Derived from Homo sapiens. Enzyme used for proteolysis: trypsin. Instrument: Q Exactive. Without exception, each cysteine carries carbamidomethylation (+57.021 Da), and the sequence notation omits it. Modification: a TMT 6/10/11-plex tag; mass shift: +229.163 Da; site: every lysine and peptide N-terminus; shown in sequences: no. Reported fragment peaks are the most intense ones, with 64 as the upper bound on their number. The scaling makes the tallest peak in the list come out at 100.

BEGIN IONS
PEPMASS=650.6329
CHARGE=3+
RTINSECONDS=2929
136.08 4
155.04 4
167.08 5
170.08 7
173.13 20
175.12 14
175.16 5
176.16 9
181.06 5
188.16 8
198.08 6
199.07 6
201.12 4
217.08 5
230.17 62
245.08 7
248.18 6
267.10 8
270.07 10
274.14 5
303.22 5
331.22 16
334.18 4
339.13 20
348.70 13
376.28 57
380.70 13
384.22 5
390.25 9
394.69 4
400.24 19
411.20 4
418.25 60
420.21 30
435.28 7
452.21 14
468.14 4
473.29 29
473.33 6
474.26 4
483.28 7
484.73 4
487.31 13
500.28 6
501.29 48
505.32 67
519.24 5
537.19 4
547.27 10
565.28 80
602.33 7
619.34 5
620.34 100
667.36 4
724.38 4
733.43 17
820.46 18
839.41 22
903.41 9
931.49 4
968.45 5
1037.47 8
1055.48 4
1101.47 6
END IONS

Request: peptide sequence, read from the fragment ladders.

Precursor record: m/z 650.6329 | charge 3+ | neutral mass 1948.877 Da.

y ladder from the C-terminus, baseline water + proton = 19.018:
y1 376.28: +357.26 = K(+229.16)
y2 505.32: +129.04 = E
y3 620.34: +115.02 = D
y4 733.43: +113.09 = L/I
y5 820.46: +87.03 = S
Last y ion to MH+: 1129.42 = an unresolved gap

Stepping through the b ions from the N-terminus, beginning from a proton (1.007):
b1 331.22: +330.21 = T with the terminal +229.16
b2 418.25: +87.03 = S
b3 565.28: +147.03 = M(+15.99)

From b 565.28, y 820.46 and the neutral mass: 565.15 = an unresolved gap

So far the sequence reads TSM(+15.99)(565.15 Da)SLDEK, with masses in place of the unread parts. Mass does not tell L from I, so L stands for either.

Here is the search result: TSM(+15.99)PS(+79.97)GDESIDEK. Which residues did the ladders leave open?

565.15 Da is PS(+79.97)GDE, whose residues add up to 565.142.
Total: 1948.874 Da calculated, 1948.877 Da from the precursor.

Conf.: very high
Peak labels: 173.13 [int SI-CO]; 199.07 [int ES-H2O]; 201.12 [int SI]; 217.08 [int ES]; 230.17 [whole tag]; 245.08 [int DE]; 303.22 [a1]; 331.22 [b1]; 376.28 [y1]; 390.25 [a2]; 400.24 [b2-H2O]; 418.25 [b2]; 487.31 [y2-H2O]; 501.29 [b3-CH4SO]; 505.32 [y2]; 547.27 [b3-H2O]; 565.28 [b3]; 602.33 [y3-H2O]; 620.34 [y3]; 733.43 [y4]; 820.46 [y5]; 903.41 [b7-H3PO4]; 931.49 [y6-H2O]